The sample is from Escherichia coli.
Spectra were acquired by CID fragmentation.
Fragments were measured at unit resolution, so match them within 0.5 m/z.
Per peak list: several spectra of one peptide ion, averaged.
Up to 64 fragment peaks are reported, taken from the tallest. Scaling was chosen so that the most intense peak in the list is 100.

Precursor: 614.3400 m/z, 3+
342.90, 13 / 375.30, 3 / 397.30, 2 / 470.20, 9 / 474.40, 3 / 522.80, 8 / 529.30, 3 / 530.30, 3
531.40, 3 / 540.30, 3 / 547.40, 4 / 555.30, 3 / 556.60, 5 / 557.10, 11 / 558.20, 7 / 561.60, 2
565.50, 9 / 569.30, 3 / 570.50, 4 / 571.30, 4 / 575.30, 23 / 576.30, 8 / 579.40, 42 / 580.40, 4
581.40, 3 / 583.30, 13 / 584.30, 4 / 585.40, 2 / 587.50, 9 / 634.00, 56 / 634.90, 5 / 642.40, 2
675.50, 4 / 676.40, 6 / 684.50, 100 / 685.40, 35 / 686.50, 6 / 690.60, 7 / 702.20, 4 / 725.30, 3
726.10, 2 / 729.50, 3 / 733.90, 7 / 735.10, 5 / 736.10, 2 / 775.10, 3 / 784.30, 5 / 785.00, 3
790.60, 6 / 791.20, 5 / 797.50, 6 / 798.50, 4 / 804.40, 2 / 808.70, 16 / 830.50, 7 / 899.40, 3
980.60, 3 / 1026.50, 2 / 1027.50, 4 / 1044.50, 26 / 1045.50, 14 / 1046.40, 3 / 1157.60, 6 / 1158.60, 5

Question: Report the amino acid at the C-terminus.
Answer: Lysine, written K.

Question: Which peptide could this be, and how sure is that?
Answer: FSLNLPDEQIPLVIDK [99%]

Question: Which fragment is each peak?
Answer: 684.50 -> y6 or b12++; 634.00 -> y11++; 579.40 -> b10++; 1044.50 -> b9; 575.30 -> b5; 1045.50 -> b9 isotope; 342.90 -> y6++; 587.50 -> y5; 576.30 -> b5 isotope; 522.80 -> b9++; 733.90 -> b13++; 1157.60 -> b10; 797.50 -> y7; 1158.60 -> b10 isotope; 798.50 -> y7 isotope; 375.30 -> y3; 474.40 -> y4; 1026.50 -> b9-H2O

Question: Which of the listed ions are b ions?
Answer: b5, b9, b10 and b13.